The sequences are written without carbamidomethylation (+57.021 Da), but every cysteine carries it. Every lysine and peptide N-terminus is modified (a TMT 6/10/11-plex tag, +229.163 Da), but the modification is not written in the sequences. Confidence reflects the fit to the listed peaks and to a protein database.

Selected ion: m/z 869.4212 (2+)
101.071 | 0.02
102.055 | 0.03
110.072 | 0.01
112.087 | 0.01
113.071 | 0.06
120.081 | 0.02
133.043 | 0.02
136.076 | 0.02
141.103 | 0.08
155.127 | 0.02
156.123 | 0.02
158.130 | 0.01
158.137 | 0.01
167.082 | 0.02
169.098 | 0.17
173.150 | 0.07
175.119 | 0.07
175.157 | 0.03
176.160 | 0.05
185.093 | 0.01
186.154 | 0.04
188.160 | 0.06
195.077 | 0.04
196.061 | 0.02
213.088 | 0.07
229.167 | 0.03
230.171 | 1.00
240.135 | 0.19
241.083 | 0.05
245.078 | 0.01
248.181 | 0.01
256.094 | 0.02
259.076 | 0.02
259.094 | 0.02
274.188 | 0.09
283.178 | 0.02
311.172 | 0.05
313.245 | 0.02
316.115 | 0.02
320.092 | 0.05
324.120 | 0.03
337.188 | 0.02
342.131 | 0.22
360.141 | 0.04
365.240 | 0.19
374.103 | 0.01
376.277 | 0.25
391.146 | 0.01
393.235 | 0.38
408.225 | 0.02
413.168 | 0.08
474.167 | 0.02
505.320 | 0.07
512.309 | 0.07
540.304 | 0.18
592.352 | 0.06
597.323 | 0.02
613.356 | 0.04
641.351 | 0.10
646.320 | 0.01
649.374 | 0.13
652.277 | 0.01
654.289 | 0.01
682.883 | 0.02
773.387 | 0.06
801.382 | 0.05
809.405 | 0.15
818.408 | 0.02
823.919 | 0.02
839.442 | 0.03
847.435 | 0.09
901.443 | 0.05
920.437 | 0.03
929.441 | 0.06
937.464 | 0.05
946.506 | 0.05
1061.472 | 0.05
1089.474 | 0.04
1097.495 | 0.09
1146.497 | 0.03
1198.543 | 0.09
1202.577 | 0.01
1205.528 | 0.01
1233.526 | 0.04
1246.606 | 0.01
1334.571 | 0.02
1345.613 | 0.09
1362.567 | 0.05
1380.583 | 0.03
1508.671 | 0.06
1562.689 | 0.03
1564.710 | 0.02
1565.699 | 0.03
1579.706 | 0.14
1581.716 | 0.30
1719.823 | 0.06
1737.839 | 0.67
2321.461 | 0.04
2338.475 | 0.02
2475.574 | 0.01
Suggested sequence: YFTCQCGSEK
Probability correct: 99%
Could also be: none found
Modifications: only the fixed ones
Theoretical neutral mass: 1736.8268 Da
Precursor error: +0.6 ppm
Share of listed intensity explained: 58%
Bonds covered: 9 of 9
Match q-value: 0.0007
Source protein: Histone-lysine N-methyltransferase EHMT2 (EHMT2, Q96KQ7)
Location: 1165-1174
Peak identities: imm. Q at 101.071; imm. E at 102.055; imm. F at 120.081; imm. C(cam) at 133.043; imm. Y at 136.076; intact tag at 230.171; a1 at 365.240; y1 at 376.277; b1 at 393.235; y2 at 505.320; a2 at 512.309; b2 at 540.304; y3 at 592.352; a3 at 613.356; b3 at 641.351; y4 at 649.374; a4 at 773.387; b4 at 801.382; y5 at 809.405; a5 at 901.443; y6-NH3 at 920.437; b5 at 929.441; y6 at 937.464; a6 at 1061.472; b6 at 1089.474; y7 at 1097.495; b7 at 1146.497; y8 at 1198.543; a8 at 1205.528; b8 at 1233.526; a9 at 1334.571; y9 at 1345.613; b9 at 1362.567; parent at 1737.839

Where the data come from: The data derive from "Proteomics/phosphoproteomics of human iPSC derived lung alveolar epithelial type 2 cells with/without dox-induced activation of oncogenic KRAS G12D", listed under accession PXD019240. The sample was taken from Homo sapiens. Sample conditions: strain: iPSC line with NKX2-1 GFP and SFTPC tdTomato reporters; material: iPSC-derived alveolar epithelial type 2 cells; genotype: doxycycline-inducible KRAS G12D in AAVS1; extract: whole proteome; tmt mix: doxycycline vs vehicle. The enzyme used for digestion was trypsin. The mass spectrometer was Q Exactive HF-X. Processing: isotope clusters collapsed and converted to charge 1; other peaks left as measured.